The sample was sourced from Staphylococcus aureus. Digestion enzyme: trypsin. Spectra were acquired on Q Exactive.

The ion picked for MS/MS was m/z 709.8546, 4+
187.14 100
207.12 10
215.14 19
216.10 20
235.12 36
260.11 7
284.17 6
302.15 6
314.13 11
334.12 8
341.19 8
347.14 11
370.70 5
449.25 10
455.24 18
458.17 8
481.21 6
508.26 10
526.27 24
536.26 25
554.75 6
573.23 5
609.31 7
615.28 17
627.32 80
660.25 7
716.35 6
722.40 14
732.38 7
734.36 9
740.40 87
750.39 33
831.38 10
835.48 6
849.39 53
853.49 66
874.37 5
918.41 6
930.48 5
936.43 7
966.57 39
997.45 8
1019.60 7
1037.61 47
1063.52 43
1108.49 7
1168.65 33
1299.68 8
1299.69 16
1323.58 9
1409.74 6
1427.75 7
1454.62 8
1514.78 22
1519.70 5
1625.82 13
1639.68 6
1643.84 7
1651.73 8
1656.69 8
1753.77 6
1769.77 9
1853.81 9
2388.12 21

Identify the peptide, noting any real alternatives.
TLPHPGFPTDMQSQMMALLLTANGHK [very high, 99%]

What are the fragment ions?
a2 (187.14) | internal-PH-CO (207.12) | b2 (215.14) | internal-QS (216.10) | internal-PH (235.12) | internal-MQ (260.11) | y2 (284.17) | internal-PGF (302.15) | internal-PTD (314.13) | internal-MMA (334.12) | y3 (341.19) | internal-MQS (347.14) | y7²⁺ (370.70) | b4 (449.25) | y4 (455.24) | y5 (526.27) | internal-PHPGF (536.26) | internal-PTDMQ (573.23) | y6-H2O (609.31) | internal-PGFPTD (615.28) | y6 (627.32) | y7-H2O (722.40) | b7-H2O (732.38) | y7 (740.40) | b7 (750.39) | y8-H2O (835.48) | y8 (853.49) | b9-H2O (930.48) | y9 (966.57) | y10-H2O (1019.60) | y10 (1037.61) | b10 (1063.52) | y11 (1168.65) | y12 (1299.69) | y13-H2O (1409.74) | y13 (1427.75) | y14 (1514.78) | b14-H2O (1519.70) | y15-NH3 (1625.82) | b15-NH3 (1651.73) | b17-NH3 (1853.81)

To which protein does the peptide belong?
UDP-N-acetylglucosamine 1-carboxyvinyltransferase 1 (murA1, Q931H5), residues 299 to 324.